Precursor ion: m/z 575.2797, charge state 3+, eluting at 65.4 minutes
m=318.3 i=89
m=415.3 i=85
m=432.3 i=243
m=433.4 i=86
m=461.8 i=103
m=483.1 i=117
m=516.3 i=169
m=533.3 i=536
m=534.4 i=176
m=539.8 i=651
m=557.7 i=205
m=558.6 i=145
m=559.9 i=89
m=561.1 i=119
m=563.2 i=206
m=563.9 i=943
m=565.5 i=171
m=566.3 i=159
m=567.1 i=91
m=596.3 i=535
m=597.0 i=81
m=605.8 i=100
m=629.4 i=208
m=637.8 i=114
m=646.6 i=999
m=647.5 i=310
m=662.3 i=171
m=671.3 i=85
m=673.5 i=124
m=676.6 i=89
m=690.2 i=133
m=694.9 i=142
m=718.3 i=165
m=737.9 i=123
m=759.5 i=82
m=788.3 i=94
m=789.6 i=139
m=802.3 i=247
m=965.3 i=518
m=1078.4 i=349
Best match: MTDPDLEYLITNGNK
Confidence in the match: 99%
PTMs: none
Chemical formula: C74H118N18O27S
Calculated mass: 1722.8135 Da
Backbone bonds with an ion: 8 of 14
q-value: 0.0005
Source protein: Uncharacterized protein (A0A8W8N5J1)
Taxon: Magallana gigas
Neutral mass: 1722.817 Da
Stretches of unproven order: M1-L6, G13-N14
Labelled peaks: y3+ (318.3), y4-NH3+ (415.3), y4+ (432.3), y4+ isotope (433.4), y8++ (461.8), b8++ (483.1), y5-NH3+ (516.3), y5+ (533.3), y5+ isotope (534.4), b9++ (539.8), b10++ (596.3), y6-NH3+ (629.4), b11-H2O++ (637.8), y6+ or b11++ (646.6), b6+ (673.5), b12-H2O++ (694.9), y7+ (759.5), b14++ (789.6), b7+ (802.3), b8+ (965.3), b9+ (1078.4)

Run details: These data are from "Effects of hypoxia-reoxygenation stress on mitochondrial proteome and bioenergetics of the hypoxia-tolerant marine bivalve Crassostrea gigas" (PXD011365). Sample origin: Magallana gigas. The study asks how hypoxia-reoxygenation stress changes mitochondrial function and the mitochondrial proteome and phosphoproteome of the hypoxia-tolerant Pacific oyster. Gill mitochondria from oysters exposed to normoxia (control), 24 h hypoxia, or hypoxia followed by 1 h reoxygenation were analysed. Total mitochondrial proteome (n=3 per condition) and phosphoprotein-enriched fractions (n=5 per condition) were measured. Sample details: material: gill mitochondria. Proteins were proteolysed with trypsin. Note that fragmentation was by CID. Fragments were measured at unit resolution, so match them within 0.5 m/z.